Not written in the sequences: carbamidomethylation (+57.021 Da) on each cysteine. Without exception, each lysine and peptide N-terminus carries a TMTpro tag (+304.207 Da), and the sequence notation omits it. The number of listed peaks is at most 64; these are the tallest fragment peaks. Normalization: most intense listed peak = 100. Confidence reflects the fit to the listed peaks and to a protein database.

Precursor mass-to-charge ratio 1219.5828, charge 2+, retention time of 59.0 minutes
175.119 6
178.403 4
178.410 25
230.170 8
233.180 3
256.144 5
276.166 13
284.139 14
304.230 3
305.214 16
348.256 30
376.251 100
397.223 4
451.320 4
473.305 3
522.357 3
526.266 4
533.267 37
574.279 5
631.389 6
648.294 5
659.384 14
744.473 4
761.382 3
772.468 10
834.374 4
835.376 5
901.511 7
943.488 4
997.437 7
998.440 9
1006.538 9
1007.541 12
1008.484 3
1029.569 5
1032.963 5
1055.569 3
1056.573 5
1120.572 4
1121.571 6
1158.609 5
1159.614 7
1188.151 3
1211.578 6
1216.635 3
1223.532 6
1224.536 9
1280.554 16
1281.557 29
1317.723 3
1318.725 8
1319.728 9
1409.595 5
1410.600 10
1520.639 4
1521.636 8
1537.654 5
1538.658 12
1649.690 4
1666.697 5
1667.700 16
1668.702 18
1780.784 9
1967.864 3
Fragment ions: 175.119 is y1 +R; 276.166 is y2 +T; 533.267 is y4 +QE; 648.294 is y5 +D; 834.374 is y6 +W; 997.437 is y7 +Y; 1223.532 is y9 +PE; 1280.554 is y10 +G; 1409.595 is y11 +E; 1537.654 is y12 +Q; 1666.697 is y13 +E; 376.251 is b1 +A; 473.305 is b2 +P; 659.384 is b3 +W; 772.468 is b4 +I; 901.511 is b5 +E; 1029.569 is b6 +Q; 1158.609 is b7 +E; 1520.639 is y12-NH3; 348.256 is a1; 631.389 is a3; 744.473 is a4; 256.144 is internal PW-CO; 284.139 is internal PW; 397.223 is internal PWI; 526.266 is internal PWIE; 305.214 is intact tag; 998.440 is y7+i; 1159.614 is b7+i
Peptide candidates:
  APWIEQEGPEYWDQETR 0.99
PTMs: only the fixed ones
Calculated monoisotopic mass: 2437.1511 Da
Error: -0.0 ppm
Intensity explained: 57%
Backbone bonds with an ion: 14 of 16
Observed mass: 2437.151 Da
Order taken from the database: P9-E10, Q14-E15

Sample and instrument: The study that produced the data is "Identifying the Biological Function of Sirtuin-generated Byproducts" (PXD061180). The sample comes from Homo sapiens. Recorded for this sample: strain: HCT116; material: cell lysate; extract: soluble fraction after 48-58 °C heat gradient; multiplexed treatments: water control, O-acetyl-ADP-ribose, ADP-ribose, nicotinamide, NAD, AMP (1 mM each). Protease: trypsin. The measurements used Orbitrap Fusion Lumos as the mass spectrometer and HCD for fragmentation.